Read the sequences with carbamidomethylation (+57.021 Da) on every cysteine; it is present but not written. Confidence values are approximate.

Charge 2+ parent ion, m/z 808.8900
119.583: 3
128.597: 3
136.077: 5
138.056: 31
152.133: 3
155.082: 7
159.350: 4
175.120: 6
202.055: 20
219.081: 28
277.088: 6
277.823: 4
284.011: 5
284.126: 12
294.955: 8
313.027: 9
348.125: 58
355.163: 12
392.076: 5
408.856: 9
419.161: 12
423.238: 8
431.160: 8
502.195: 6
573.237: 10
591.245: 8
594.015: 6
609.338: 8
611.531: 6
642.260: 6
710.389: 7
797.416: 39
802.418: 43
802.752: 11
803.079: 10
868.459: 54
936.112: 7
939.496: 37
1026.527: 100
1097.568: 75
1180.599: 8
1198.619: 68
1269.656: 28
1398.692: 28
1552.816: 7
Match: AM(ox)EATASAASTSVTFR, 99%
Monoisotopic mass: 1615.7512 Da
Precursor error: +8.8 ppm
Intensity explained: 75%
Protein: E3 ubiquitin-protein ligase TRIM32 (TRIM32, Q13049)
Protein's organism: Homo sapiens
Measured neutral mass: 1615.765 Da
Residues the ladder does not order: A1-M2, S12-V13, T14-F15
Explained peaks: {"y10": 1026.527, "y11": 1097.568, "y12": 1198.619, "b3": 348.125, "y8": 868.459, "y7": 797.416, "y9": 939.496, "b2": 219.081, "y14": 1398.692, "y13": 1269.656, "b4-CH4SO": 355.163, "b4": 419.161, "b3-CH4SO": 284.126, "b6-H2O": 573.237, "y5": 609.338, "y3": 423.238, "y12-H2O": 1180.599, "b6": 591.245, "b2-CH4SO": 155.082, "y6": 710.389, "int. M(ox)E": 277.088, "b5-H2O": 502.195, "y1": 175.120}

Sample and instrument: Biological source: Homo sapiens. The method of fragmentation was HCD.